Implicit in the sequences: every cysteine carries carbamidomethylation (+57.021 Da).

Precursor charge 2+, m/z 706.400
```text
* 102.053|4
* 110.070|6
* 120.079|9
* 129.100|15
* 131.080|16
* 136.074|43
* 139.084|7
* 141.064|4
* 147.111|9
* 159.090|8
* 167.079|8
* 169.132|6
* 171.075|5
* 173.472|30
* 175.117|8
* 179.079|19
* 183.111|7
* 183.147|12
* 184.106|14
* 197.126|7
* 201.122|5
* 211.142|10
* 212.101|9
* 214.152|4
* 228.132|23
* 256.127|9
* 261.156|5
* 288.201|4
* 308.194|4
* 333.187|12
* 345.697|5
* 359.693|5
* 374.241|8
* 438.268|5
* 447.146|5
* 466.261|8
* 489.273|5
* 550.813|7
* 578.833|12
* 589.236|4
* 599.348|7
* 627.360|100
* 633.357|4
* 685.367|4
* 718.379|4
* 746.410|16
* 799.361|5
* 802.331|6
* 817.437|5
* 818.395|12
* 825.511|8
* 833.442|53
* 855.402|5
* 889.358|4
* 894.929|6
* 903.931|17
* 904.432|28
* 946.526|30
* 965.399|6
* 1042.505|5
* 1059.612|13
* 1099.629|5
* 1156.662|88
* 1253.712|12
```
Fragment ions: 131.080 -> a2 | 141.064 -> b2-H2O | 175.117 -> y1 | 183.111 -> internal LS-H2O | 183.147 -> internal PL-CO | 201.122 -> internal LS | 211.142 -> internal PL | 228.132 -> a3 | 256.127 -> b3 | 308.194 -> internal PPL | 333.187 -> y3 | 438.268 -> a5 | 466.261 -> b5 | 489.273 -> y5 | 578.833 -> y12++ | 627.360 -> y13++ | 746.410 -> y8 | 833.442 -> y9 | 946.526 -> y10 | 1059.612 -> y11 | 1156.662 -> y12 | 1253.712 -> y13
Best hit: GTPPLLSGSLGVSAR
Reliability: firm
Molecular formula: C61H106N18O20
Monoisotopic mass: 1410.7831 Da
Taxon: Labeo rohita
Specificity: one end was not made by the enzyme

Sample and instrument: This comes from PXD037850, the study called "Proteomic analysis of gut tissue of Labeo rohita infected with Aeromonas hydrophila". Sample species: Labeo rohita. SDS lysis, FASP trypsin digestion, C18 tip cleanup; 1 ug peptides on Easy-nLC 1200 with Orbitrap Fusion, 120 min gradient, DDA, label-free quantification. Digestion was done with trypsin. The instrument was Orbitrap Fusion, and the fragmentation method was HCD.